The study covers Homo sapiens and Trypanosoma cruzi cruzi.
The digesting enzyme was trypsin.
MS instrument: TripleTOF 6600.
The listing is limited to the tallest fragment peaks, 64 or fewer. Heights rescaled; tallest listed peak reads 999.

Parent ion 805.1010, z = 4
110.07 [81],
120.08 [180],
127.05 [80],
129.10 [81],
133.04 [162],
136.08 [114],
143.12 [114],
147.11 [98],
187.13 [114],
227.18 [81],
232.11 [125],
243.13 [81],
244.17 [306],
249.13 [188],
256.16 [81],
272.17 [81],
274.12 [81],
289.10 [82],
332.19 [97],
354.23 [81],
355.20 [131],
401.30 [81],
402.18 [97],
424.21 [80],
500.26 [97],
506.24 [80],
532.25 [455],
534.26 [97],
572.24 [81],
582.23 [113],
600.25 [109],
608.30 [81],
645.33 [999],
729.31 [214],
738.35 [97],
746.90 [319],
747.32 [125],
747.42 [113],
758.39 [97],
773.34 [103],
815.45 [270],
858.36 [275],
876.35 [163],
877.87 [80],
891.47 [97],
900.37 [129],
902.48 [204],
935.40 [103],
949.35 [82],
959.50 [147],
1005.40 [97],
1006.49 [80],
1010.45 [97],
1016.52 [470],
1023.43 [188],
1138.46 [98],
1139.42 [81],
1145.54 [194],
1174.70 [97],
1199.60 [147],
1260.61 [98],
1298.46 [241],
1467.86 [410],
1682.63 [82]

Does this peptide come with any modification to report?
Yes, it has carbamidomethylation on C10, carbamidomethylation on C13, carbamidomethylation on C15 and carbamidomethylation on C24.

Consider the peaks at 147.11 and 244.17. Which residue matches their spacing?
A difference of 97.06 is observed; it matches proline (P), residue mass 97.05.

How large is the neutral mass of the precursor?
Neutral mass = 4 × (m/z − 1.00728) = 3216.375 Da.

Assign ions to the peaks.
147.11 y1
244.17 y2
532.25 y4
645.33 y5
815.45 y7
902.48 y8
959.50 y9
1016.52 y10
1145.54 y11
600.25 b5
747.32 b6
876.35 b7
1023.43 b8
1138.46 b9
1298.46 b10
900.37 b14^2
858.36 b22^3
129.10 y1-H2O
355.20 y3-NH3
500.26 y10-NH3^2
582.23 b5-H2O
729.31 b6-H2O
1005.40 b8-H2O
1682.63 b13-H2O
249.13 a2
243.13 LE internal
274.12 C(+57.02)L internal
289.10 C(+57.02)Q internal
110.07 imm H
120.08 imm F
133.04 imm C(cam)

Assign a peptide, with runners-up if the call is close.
{"EFGEHFEFDC(+57.02)KNC(+57.02)VC(+57.02)LEGGSGIIC(+57.02)QPK": 0.99}

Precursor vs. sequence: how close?
Since the calculated m/z is 805.1016, the error works out to -0.8 ppm.